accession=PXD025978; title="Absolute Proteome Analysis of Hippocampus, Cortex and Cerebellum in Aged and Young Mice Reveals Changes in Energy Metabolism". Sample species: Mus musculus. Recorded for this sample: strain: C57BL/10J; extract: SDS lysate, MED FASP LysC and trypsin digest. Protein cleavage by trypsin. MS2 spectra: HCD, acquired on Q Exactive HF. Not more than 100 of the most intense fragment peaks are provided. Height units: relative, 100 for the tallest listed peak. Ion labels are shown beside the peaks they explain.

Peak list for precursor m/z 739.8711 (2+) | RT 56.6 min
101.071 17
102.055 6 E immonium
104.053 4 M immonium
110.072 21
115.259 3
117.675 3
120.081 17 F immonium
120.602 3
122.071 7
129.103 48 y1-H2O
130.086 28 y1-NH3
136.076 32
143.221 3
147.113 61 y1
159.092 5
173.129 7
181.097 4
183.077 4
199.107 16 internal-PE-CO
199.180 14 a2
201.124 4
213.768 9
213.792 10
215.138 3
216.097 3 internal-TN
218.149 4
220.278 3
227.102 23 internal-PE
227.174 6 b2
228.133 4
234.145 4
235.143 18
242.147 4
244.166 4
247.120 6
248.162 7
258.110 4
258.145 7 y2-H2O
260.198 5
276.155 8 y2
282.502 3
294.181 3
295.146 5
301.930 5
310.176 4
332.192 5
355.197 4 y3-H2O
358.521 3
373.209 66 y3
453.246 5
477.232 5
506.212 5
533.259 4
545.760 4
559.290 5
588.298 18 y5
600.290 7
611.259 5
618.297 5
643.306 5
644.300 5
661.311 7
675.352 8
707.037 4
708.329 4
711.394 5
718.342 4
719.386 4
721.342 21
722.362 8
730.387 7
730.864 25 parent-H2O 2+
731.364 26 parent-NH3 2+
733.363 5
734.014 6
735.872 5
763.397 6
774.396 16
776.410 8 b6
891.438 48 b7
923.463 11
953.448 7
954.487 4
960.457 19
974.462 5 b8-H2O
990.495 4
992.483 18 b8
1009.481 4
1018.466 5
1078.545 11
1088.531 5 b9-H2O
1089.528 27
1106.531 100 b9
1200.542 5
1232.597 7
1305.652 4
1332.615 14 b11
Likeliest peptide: LIMRFDDTNPEK 99%
Mods: none
Calculated monoisotopic mass: 1477.7235 Da
Intensity explained: 54%
Source protein: Bifunctional glutamate/proline--tRNA ligase (Eprs1, Q8CGC7)
Observed mass: 1477.728 Da